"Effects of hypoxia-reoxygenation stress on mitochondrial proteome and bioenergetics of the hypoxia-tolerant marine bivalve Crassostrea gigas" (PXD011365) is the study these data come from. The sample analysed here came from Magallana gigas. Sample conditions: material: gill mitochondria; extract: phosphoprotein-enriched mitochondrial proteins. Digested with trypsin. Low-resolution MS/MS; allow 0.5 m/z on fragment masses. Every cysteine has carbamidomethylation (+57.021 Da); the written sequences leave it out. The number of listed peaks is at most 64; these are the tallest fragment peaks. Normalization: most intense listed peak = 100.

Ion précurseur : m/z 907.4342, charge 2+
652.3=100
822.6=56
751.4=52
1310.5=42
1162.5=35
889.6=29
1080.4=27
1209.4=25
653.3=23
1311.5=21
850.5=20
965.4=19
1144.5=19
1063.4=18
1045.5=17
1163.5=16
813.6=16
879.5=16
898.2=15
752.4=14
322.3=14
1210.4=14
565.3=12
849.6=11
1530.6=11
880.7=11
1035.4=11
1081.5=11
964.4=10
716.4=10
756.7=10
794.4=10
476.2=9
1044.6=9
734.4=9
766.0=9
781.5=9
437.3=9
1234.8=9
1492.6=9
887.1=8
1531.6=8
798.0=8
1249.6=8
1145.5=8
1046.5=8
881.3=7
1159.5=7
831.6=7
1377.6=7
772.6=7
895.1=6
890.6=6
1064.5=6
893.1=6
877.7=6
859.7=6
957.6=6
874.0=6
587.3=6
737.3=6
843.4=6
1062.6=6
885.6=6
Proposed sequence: GILGYTEDDVVSQDFR
Certainty: near certain
Mods: none; Calculated mass: 1812.8530 Da; Precursor mass error: +0.5 ppm; Matched intensity: 73%; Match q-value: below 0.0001; Precursor neutral mass: 1812.854 Da; Residues whose order the peaks leave open: G1-I2, F15-R16
Explained peaks:
  322.3 y_2+
  437.3 y_3+
  565.3 y_4+
  652.3 y_5+
  751.4 y_6+
  850.5 y_7+
  965.4 y_8+
  1080.4 y_9+
  1209.4 y_10+
  1310.5 y_11+
  737.3 y_12++
  1530.6 y_13+
  766.0 y_13++
  822.6 y_14++
  734.4 b_7+
  964.4 b_9+
  1063.4 b_10+
  1162.5 b_11+
  1249.6 b_12+
  1377.6 b_13+
  1492.6 b_14+
  587.3 b_6-H2O+
  716.4 b_7-H2O+
  1045.5 b_10-H2O+
  1144.5 b_11-H2O+
  476.2 a_5+
  898.2 p-H2O++
  653.3 y_5+ 13C
  752.4 y_6+ 13C
  1064.5 b_10+ 13C
  1081.5 y_9+ 13C
  1163.5 b_11+ 13C
  1210.4 y_10+ 13C
  1311.5 y_11+ 13C
  1531.6 y_13+ 13C